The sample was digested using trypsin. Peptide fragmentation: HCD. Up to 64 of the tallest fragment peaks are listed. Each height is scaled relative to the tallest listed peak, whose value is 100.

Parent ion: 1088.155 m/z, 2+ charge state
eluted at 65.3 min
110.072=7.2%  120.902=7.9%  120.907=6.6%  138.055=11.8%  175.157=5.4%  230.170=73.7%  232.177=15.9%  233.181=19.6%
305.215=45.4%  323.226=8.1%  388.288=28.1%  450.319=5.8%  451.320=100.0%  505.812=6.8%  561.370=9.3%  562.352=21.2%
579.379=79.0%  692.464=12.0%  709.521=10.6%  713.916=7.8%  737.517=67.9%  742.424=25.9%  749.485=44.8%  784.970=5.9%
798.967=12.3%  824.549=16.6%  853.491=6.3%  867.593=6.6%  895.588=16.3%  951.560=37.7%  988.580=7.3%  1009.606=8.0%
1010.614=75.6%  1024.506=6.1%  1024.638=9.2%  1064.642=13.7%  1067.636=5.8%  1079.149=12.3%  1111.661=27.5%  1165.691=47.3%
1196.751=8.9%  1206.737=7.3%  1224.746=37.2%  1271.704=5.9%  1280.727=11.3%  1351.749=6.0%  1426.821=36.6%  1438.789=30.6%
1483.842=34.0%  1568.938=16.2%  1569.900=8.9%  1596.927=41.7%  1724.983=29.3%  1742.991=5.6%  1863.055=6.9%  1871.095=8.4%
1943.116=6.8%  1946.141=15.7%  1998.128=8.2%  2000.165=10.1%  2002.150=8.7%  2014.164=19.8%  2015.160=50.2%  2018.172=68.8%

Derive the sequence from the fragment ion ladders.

The precursor, m/z 1088.155 with charge state 2+, has neutral mass 2174.295 Da.

y ladder as read from the C-terminus, with water plus a proton (19.018) as the base:
y1 451.320: +432.302 = K(+304.21)
y2 579.379: +128.059 = Q
y3 692.464: +113.085 = L/I
y4 749.485: +57.021 = G
y? 951.560: +202.075 = tentatively A + M, or D + S, order unknown
y? 1064.642: +113.082 = L/I
y? 1165.691: +101.049 = T
y? 1280.727: +115.036 = D
y? 1351.749: +71.022 = A
y? 1438.789: +87.040 = S
Remainder from the last y ion to MH+: 736.51 = K(+304.21) with the terminal +304.21

b series, N-terminal residue first, counted from a proton (1.007):
b1 737.517: +736.510 = K(+304.21) with the terminal +304.21
b2 824.549: +87.032 = S
b3 895.588: +71.039 = A
b4 1010.614: +115.026 = D
b5 1111.661: +101.047 = T
b6 1224.746: +113.085 = L/I
b? 1426.821: +202.075 = tentatively A + M, or D + S, order unknown
b? 1483.842: +57.021 = G
b? 1596.927: +113.085 = L/I
b? 1724.983: +128.056 = Q
Whole peptide (MH+, less water) minus the last b ion: 432.31 = K(+304.21)

What the steps support is (+304.21)-K(+304.21)SADTL(202.075 Da)GLQK(+304.21); they leave the rest open. Any L could be I.

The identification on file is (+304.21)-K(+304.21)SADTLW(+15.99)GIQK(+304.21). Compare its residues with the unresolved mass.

202.075: W(+15.99), 202.074 by calculation
Peptide mass: 2174.288 Da (calculated).

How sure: strong
Assignments: y1 451.32, y2 579.38, b4 1010.61, b1 737.52, y7 1165.69, whole tag 305.22, y4 749.49, b9 1596.93, y5 951.56, b6 1224.75, b7 1426.82, b8 1483.84, y10 1438.79, b10 1724.98, b5 1111.66, b8++ 742.42, y2-NH3 562.35, b2 824.55, b3 895.59, a9 1568.94, y6 1064.64, b9++ 798.97, prec-H2O++ 1079.15, y3 692.46, y8 1280.73, a1 709.52, y2-H2O 561.37, a6 1196.75, b7++ 713.92, b6-H2O 1206.74, a3 867.59, y9 1351.75